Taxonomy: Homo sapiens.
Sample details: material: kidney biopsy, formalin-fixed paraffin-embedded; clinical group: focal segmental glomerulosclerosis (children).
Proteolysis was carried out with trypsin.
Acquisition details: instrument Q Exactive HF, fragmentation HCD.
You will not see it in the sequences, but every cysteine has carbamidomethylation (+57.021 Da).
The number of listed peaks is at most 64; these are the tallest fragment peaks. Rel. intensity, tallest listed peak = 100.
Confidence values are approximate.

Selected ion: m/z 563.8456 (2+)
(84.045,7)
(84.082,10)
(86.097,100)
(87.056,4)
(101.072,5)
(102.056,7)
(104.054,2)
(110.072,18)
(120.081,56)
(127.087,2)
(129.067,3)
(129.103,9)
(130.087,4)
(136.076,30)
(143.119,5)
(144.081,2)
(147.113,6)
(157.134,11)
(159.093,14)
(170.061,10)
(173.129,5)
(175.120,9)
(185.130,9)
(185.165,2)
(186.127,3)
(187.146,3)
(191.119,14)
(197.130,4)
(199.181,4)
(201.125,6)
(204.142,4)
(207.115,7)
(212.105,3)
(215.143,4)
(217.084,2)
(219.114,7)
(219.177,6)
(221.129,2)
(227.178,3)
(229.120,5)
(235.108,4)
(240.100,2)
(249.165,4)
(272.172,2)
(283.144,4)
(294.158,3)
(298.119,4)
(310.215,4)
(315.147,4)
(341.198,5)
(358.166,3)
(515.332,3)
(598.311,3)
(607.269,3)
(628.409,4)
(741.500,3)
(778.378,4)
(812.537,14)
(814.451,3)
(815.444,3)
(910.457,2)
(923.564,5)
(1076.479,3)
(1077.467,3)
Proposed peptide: WQALLVQIR, probability 0.99
Formula: C53H87N15O12
Monoisotopic mass: 1125.6659 Da
Error: +9.6 ppm
Share of listed intensity explained: 34%
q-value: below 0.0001
Observed mass: 1125.677 Da
Stretches of unproven order: W1-Q2, V6-I8
Fragment ions: 175.120 (y_1) | 515.332 (y_4) | 628.409 (y_5) | 741.500 (y_6) | 812.537 (y_7) | 315.147 (b_2) | 923.564 (y_8-17) | 298.119 (b_2-17) | 84.045 (immonium Q-17) | 86.097 (immonium L/I) | 101.072 (immonium Q) | 159.093 (immonium W)